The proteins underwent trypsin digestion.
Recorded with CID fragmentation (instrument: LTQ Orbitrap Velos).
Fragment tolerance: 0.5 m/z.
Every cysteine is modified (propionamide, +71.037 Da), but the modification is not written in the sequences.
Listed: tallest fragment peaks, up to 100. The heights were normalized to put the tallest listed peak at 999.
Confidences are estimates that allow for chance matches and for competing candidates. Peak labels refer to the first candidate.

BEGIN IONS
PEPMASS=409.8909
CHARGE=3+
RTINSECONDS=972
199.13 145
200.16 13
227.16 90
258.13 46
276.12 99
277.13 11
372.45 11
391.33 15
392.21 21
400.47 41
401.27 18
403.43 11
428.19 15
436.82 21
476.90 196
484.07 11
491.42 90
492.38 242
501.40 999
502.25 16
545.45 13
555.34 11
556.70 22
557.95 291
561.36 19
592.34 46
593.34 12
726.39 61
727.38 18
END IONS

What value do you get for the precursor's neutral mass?
Neutral mass = 3 × (m/z − 1.00728) = 1226.651 Da.

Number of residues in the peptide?
Residue count: 11.

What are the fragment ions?
199.13 -> a2, 227.16 -> b2, 258.13 -> y2-18, 276.12 -> y2, 436.82 -> y8^2, 476.90 -> b9^2, 492.38 -> y9-18^2, 501.40 -> y9^2, 557.95 -> y10^2, 726.39 -> y7-18, 727.38 -> y7-18 iso1

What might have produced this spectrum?
LIEQAKGPDEK
Est. probability: 99%

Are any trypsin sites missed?
1, on the C-terminal side of K6.